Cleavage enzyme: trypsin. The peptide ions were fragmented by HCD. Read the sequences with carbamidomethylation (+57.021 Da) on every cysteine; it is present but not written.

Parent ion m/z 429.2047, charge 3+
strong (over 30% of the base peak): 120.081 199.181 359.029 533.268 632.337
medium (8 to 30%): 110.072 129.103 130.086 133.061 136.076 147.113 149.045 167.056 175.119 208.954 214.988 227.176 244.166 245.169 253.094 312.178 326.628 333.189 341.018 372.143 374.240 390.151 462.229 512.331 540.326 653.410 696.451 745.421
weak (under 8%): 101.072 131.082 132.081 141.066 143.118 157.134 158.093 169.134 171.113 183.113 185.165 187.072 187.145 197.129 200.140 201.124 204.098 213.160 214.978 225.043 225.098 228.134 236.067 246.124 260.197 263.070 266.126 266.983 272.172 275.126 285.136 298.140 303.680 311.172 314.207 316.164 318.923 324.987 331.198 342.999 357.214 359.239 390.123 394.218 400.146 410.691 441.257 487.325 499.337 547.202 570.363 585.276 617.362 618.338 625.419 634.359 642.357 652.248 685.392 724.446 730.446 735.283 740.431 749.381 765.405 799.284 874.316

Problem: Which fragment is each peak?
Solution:
* 147.113 = y1 +K
* 260.197 = y2 +I
* 374.240 = y3 +N
* 487.325 = y4 +I
* 244.166 = y4++
* 634.359 = y5 +M(+15.99)
* 749.381 = y6 +D
* 253.094 = b2 +DH
* 390.151 = b3 +H
* 652.248 = b5 +FD
* 326.628 = b5++
* 799.284 = b6 +M(+15.99)
* 400.146 = b6++
* 129.103 = y1-H2O
* 130.086 = y1-NH3
* 357.214 = y3-NH3
* 570.363 = y5-CH4SO
* 685.392 = y6-CH4SO
* 372.143 = b3-H2O
* 735.283 = b6-CH4SO
* 225.098 = a2
* 110.072 = imm(H)
* 120.081 = imm(F)

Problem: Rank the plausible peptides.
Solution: DHHFDM(+15.99)INIK
Chance of being right: 0.99
Also possible: none in contention

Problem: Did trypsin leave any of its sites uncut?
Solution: None were missed.

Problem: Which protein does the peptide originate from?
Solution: NADH dehydrogenase [ubiquinone] 1 alpha subcomplex assembly factor 4 (NDUFAF4, Q9P032, Homo sapiens), residues 98 to 107.